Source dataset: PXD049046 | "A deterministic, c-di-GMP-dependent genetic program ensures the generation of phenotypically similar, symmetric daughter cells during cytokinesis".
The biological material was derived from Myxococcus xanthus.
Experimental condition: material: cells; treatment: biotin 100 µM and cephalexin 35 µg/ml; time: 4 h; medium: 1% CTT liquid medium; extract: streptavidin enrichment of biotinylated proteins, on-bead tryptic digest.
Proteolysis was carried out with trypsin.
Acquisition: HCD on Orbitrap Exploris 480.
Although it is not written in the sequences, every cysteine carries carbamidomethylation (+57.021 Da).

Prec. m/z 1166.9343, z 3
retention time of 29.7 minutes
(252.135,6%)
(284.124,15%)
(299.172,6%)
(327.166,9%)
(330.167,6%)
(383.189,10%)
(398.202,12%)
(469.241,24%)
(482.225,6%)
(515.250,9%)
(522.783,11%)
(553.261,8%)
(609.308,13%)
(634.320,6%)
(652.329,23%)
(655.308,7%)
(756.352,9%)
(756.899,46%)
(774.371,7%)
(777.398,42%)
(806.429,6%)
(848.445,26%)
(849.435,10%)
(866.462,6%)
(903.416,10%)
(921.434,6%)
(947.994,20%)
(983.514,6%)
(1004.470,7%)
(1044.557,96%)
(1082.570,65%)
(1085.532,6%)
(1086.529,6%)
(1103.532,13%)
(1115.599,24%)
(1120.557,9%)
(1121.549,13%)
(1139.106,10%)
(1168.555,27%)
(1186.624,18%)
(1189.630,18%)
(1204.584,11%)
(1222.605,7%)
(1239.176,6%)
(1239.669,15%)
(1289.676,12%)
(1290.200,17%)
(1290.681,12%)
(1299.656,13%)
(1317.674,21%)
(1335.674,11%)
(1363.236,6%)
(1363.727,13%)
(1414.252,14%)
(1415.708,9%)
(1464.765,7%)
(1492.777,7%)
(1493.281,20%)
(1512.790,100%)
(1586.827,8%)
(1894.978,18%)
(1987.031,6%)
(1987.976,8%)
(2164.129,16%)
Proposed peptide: SELGQGTTFTVTLPTAPDAVPTQAAPVAPAPHAER (99%)
Mods: none
Bond coverage: 18 of 34
From protein: histidine kinase (BHS09_00420, A0AAE6FVB7)
Location: 608-642
Taxon: Myxococcus xanthus
Neutral mass: 3497.781 Da
Residues whose order the peaks leave open: S1-L3, G4-Q5, G6-T8, P14-T15, P17-A19, P21-Q23, P26-V27, P29-A30, P31-R35
Ion assignments: {"y15": 1512.790, "y10": 1044.557, "y22^2": 1082.570, "y15^2": 756.899, "y7": 777.398, "y8": 848.445, "y11": 1115.599, "PTQAA internal": 469.241, "b13-H2O": 1317.674, "y19^2": 947.994, "y30^2 M+1": 1493.281, "y12": 1186.624, "y24^2": 1189.630, "y19": 1894.978, "y22": 2164.129, "APD internal": 284.124, "y25^2 M+1": 1239.669, "y27^2 M+1": 1363.727, "b11-H2O": 1103.532, "y5": 609.308, "b11": 1121.549, "PTQA internal": 398.202, "y26^2": 1289.676, "y10^2": 522.783, "b13": 1335.674, "b12-H2O": 1204.584, "b9-H2O": 903.416, "y23^2": 1139.106, "b8-H2O": 756.352, "PTQ internal": 327.166, "b5": 515.250, "b14-NH3": 1415.708, "PTAPDA internal": 553.261, "b16-H2O": 1586.827, "b7-H2O": 655.308, "y30^2": 1492.777, "b8": 774.371, "b10-H2O": 1004.470, "b12": 1222.605, "y25^2": 1239.176, "b3": 330.167, "y27^2": 1363.236, "b20": 1987.031, "b9": 921.434, "PTAPD internal": 482.225, "y20^2": 983.514, "LGQ internal": 299.172, "y16^2": 806.429}